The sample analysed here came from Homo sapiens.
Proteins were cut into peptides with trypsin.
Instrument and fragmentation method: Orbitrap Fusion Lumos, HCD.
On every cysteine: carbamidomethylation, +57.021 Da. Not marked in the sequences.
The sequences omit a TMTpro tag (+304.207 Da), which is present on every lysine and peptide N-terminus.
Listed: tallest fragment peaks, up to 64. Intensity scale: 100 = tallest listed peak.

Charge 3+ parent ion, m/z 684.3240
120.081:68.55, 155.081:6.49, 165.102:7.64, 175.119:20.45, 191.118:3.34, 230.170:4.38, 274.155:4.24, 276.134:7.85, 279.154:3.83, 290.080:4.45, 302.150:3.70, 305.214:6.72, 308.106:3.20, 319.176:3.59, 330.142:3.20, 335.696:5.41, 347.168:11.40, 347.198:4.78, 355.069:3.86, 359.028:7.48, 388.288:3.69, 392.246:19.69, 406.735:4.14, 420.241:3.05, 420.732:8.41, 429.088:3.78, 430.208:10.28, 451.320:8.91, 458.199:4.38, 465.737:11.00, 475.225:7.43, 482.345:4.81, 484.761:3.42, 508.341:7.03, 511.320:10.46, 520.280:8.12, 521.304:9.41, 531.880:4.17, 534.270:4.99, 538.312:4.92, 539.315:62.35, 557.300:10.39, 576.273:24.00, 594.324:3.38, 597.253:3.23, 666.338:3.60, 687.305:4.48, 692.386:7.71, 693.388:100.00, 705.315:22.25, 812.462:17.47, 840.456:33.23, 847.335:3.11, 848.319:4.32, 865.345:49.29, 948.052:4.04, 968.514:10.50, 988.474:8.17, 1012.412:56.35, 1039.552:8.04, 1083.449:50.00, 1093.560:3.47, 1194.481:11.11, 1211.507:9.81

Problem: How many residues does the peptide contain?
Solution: It contains 15 residues.

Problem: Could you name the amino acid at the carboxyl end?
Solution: Arginine, symbol R.

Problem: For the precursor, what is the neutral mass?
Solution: It comes to 2049.950 Da, via (m/z − 1.00728) × 3.

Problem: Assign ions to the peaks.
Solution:
y1 +R 175.119
y3 +GD 347.168
y4 +Q 475.225
y5 +T 576.273
y6 +E 705.315
y7 +C 865.345
y8 +F 1012.412
y9 +A 1083.449
y10 +Q 1211.507
b1 +S 392.246
b2 +F 539.315
b4 +PG 693.388
b5 +F 840.456
b6 +Q 968.514
b7 +A 1039.552
y3-NH3 330.142
y4-NH3 458.199
y6-H2O 687.305
y7-H2O 847.335
y7-NH3 848.319
y10-NH3 1194.481
y10-H2O^2 597.253
b2-H2O 521.304
a2 511.320
a5 812.462
internal-PG 155.081
internal-FQ 276.134
internal-CE 290.080
internal-FPG 302.150
internal-FC 308.106
internal-PGFQ 430.208
immonium F 120.081
tag ion 305.214

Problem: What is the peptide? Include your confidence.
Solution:
#1 SFPGFQAFCETQGDR [99%]